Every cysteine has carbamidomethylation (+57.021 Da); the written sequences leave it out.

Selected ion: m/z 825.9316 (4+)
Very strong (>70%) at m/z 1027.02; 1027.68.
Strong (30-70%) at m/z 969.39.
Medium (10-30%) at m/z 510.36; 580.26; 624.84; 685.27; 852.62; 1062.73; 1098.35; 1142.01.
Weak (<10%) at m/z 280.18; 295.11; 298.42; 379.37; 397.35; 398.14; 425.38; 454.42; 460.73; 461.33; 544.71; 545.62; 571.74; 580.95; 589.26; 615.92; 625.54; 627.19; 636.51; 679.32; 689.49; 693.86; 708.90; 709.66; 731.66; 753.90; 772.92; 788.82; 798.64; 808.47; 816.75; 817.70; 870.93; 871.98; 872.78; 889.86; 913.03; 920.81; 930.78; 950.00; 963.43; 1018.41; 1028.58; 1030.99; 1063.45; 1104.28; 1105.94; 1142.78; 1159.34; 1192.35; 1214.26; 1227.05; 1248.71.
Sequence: (+26)-LASVPAGGAVAVSAAPGSAAPAAGSAPAAAEEKKDEK
Confidence in the match: 0.25
Alternative assignments: none found
Peaks accounted for: 280.18 is b3-H2O | 397.35 is b4 | 460.73 is b11 2+ | 510.36 is b12 2+ | 624.84 is b15 2+ | 679.32 is b8 | 685.27 is y22 3+ | 708.90 is y23 3+ | 870.93 is y18 2+ | 950.00 is y20 2+ | 1027.02 is y22 2+ | 1062.73 is y23 2+ | 1098.35 is y24 2+ | 1142.01 is y25 2+ | 1248.71 is b15

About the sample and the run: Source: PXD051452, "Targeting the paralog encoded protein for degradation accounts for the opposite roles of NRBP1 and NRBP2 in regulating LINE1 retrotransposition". Biological source: Homo sapiens. Recorded for this sample: strain: MCF-7; material: cells; extract: immunoprecipitate, in-gel trypsin digest. Proteolytic enzyme: trypsin. MS2 resolution: low (0.5 m/z tolerance).